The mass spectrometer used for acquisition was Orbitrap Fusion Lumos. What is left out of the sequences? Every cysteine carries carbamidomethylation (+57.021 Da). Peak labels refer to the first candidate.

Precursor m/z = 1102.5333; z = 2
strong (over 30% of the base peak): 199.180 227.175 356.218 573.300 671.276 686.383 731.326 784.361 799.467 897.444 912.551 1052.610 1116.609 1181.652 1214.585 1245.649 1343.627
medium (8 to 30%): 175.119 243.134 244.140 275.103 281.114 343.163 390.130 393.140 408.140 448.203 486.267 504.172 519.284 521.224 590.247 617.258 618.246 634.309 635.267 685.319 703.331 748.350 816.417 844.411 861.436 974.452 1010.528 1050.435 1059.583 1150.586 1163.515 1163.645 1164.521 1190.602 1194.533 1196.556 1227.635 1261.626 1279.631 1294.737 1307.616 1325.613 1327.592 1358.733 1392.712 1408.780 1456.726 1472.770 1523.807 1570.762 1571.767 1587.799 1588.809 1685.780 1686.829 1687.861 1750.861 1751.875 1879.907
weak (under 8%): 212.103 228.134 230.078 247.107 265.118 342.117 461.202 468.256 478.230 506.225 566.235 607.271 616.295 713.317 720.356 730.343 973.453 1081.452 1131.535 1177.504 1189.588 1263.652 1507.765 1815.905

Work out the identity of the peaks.
175.119 = y1 +R; 342.117 = y2 +S(+79.97); 671.276 = y5 +SEL; 784.361 = y6 +L; 897.444 = y7 +L; 1010.528 = y8 +I; 1214.585 = y10 +GM(+15.99); 1343.627 = y11 +E; 1570.762 = y13 +NI; 1685.780 = y14 +D; 227.175 = b2 +LL; 356.218 = b3 +E; 519.284 = b4 +Y; 634.309 = b5 +D; 748.350 = b6 +N; 861.436 = b7 +I; 1194.533 = b10 +EGM(+15.99); 1307.616 = b11 +I; 244.140 = y2-H3PO4; 486.267 = y4-H3PO4; 566.235 = y4-H2O; 573.300 = y5-H3PO4; 686.383 = y6-H3PO4; 799.467 = y7-H3PO4; 912.551 = y8-H3PO4; 1059.583 = y9-H3PO4; 1116.609 = y10-H3PO4; 1150.586 = y10-CH4SO; 1245.649 = y11-H3PO4; 1325.613 = y11-H2O; 1358.733 = y12-H3PO4; 1392.712 = y12-CH4SO; 1472.770 = y13-H3PO4; 1587.799 = y14-H3PO4; 1750.861 = y15-H3PO4; 1879.907 = y16-H3PO4; 616.295 = b5-H2O; 730.343 = b6-H2O; 731.326 = b6-NH3; 844.411 = b7-NH3; 973.453 = b8-NH3; 1177.504 = b10-NH3; 199.180 = a2; 720.356 = a6; 1279.631 = a11; 228.134 = NI internal; 230.078 = DN internal; 243.134 = LE internal; 343.163 = DNI internal; 390.130 = EYD-H2O internal; 393.140 = YDN internal; 408.140 = EYD internal; 506.225 = YDNI internal; 521.224 = LEYD internal; 1571.767 = y13+i; 1588.809 = y14-H3PO4+i; 1751.875 = y15-H3PO4+i

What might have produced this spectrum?
LLEYDNIEGM(+15.99)ILLSELS(+79.97)R
How sure: high, 99%
Other possibilities: none in contention

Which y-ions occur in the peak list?
y1, y2, y5, y6, y7, y8, y10, y11, y13 and y14.